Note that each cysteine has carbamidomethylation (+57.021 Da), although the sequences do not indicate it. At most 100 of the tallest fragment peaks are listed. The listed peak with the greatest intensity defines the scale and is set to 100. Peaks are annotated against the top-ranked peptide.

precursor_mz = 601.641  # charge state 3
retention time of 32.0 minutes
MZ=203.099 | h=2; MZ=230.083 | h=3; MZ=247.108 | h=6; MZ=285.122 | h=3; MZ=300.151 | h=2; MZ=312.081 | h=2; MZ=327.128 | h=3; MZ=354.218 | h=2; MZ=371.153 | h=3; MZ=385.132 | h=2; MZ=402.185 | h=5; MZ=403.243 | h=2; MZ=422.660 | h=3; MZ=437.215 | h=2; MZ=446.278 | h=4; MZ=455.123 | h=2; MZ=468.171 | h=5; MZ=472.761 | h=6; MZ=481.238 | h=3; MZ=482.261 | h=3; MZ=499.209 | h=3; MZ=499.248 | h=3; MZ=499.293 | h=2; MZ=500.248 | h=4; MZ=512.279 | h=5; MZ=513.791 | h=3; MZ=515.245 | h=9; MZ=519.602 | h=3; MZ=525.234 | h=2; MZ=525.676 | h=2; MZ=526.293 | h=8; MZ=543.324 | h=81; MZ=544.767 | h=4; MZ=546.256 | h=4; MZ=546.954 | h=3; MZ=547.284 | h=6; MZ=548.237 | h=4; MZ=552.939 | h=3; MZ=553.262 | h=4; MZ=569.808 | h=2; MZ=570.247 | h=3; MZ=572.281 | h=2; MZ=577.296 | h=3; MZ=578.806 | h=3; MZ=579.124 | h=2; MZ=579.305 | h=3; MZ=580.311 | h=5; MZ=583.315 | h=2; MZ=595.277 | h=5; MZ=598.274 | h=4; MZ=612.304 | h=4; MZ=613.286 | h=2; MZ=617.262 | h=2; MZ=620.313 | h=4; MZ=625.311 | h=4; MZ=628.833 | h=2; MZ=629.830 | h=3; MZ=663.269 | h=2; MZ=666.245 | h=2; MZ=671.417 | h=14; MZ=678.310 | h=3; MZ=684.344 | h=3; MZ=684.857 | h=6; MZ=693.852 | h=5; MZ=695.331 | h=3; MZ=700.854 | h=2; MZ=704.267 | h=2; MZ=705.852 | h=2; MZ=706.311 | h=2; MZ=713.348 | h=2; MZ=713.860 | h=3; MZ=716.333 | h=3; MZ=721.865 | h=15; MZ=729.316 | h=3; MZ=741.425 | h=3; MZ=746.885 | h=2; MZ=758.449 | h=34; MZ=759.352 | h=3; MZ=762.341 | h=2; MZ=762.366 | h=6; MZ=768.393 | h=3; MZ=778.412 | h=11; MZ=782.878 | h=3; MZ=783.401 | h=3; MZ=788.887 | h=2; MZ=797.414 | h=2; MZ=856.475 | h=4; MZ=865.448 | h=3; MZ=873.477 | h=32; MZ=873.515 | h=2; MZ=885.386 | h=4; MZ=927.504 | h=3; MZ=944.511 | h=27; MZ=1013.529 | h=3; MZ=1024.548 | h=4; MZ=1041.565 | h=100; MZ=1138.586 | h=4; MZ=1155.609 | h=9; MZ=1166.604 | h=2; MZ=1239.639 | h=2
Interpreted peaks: 446.278 [y4]; 543.324 [y5]; 671.417 [y6]; 758.449 [y7]; 873.477 [y8]; 944.511 [y9]; 472.761 [y9²⁺]; 1041.565 [y10]; 1155.609 [y11]; 628.833 [y12²⁺]; 721.865 [y14²⁺]; 778.412 [y15²⁺]; 247.108 [b2]; 546.256 [b5]; 526.293 [y5-NH3]; 741.425 [y7-NH3]; 1024.548 [y10-NH3]; 512.279 [y10-H2O²⁺]; 1138.586 [y11-NH3]; 1239.639 [y12-NH3]; 620.313 [y12-NH3²⁺]; 684.344 [y13-H2O²⁺]; 713.348 [y14-NH3²⁺]; 482.261 [b5-CH4SO]; 371.153 [internal PADS]; 499.248 [internal PADSK]; 500.248 [internal PADSK M+1]
Assignment: VM(+15.99)LGETNPADSKPGTIR with an M+1 precursor (confidence 90%)
Modifications: oxidation on M2; Elemental formula: C75H128N22O27S; Intensity explained: 63%; Cleavages seen: 11 of 16

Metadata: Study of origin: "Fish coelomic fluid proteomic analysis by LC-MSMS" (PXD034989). Enzymatic digestion was performed using trypsin. Data were collected on timsTOF Pro.